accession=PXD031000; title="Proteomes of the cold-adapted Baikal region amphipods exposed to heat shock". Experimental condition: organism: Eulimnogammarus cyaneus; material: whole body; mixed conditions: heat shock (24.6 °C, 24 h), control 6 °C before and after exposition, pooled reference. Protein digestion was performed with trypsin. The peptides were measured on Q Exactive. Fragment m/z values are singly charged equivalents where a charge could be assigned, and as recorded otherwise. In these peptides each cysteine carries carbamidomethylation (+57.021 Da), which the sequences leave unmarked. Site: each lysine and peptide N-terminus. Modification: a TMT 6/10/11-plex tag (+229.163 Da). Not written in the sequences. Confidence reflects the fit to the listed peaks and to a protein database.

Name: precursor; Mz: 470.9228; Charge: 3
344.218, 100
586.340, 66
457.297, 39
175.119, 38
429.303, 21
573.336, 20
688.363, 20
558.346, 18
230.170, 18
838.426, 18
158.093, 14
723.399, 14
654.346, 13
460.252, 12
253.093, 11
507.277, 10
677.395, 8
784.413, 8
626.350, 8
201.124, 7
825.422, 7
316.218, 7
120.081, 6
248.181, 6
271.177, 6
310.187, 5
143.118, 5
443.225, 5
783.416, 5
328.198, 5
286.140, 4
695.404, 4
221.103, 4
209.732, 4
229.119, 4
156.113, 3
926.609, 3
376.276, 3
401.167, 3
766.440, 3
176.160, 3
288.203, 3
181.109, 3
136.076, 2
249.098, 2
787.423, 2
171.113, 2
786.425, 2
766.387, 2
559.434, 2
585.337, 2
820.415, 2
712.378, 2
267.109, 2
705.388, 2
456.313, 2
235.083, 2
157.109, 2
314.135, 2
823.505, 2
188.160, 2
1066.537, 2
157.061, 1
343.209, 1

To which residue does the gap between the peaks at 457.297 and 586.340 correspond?
The difference is 129.043, which corresponds to glutamate (E), residue mass 129.043.

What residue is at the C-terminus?
R = arginine.

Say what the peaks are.
* 175.12 = y1
* 288.20 = y2
* 460.25 = y4
* 573.34 = y5
* 688.36 = y6
* 825.42 = y7
* 457.30 = b2
* 586.34 = b3
* 723.40 = b4
* 838.43 = b5
* 1066.54 = b7
* 157.11 = y1-H2O
* 158.09 = y1-NH3
* 271.18 = y2-NH3
* 328.20 = y3-NH3
* 443.23 = y4-NH3
* 705.39 = b4-H2O
* 820.42 = b5-H2O
* 316.22 = a1
* 429.30 = a2
* 558.35 = a3
* 695.40 = a4
* 143.12 = int. GL-CO
* 171.11 = int. GL
* 201.12 = int. DI-CO
* 229.12 = int. DI
* 249.10 = int. EH-H2O
* 253.09 = int. HD
* 267.11 = int. EH
* 286.14 = int. IDG
* 401.17 = int. DIDG
* 230.17 = intact tag

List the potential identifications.
1. NLEHDIDGLR [confident]

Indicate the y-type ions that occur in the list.
y1, y2, y4, y5, y6 and y7.

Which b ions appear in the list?
b2, b3, b4, b5 and b7.